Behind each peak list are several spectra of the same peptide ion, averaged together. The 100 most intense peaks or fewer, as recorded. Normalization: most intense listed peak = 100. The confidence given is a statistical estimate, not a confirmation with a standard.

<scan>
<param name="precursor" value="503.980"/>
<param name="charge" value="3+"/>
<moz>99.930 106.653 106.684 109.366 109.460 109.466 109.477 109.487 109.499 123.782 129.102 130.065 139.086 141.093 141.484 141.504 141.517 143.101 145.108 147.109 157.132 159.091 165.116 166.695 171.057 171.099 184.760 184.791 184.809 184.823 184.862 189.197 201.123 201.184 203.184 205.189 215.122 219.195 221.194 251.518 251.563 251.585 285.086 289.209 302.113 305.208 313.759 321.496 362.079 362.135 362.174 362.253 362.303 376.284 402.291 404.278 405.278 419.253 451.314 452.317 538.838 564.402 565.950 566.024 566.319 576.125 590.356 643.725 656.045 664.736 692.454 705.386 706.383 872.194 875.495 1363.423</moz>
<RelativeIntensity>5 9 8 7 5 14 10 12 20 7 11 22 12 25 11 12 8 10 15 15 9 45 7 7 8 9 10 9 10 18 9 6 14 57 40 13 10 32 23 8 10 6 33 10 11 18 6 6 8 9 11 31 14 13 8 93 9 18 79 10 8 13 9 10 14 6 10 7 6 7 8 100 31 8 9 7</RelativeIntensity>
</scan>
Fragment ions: 451.314: y(1), 564.402: y(2), 692.454: y(4), 404.278: b(1), 590.356: b(2), 705.386: b(3), 875.495: b(5), 376.284: a(1), 159.091: imm W, 305.208: intact tag, 405.278: b(1) M+1, 452.317: y(1) M+1, 706.383: b(3) M+1
Peptide candidates:
1. (+304.21)-VWDIGALK(+304.21): 99%
Modified residues: an iTRAQ 8-plex tag on the N-terminus and an iTRAQ 8-plex tag on K8
Intensity explained: 36%
Cleavages seen: 7 of 7
Taxon: Arabidopsis thaliana
Order taken from the database: none

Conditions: The sample was taken from Arabidopsis thaliana. Ions fragmented via HCD.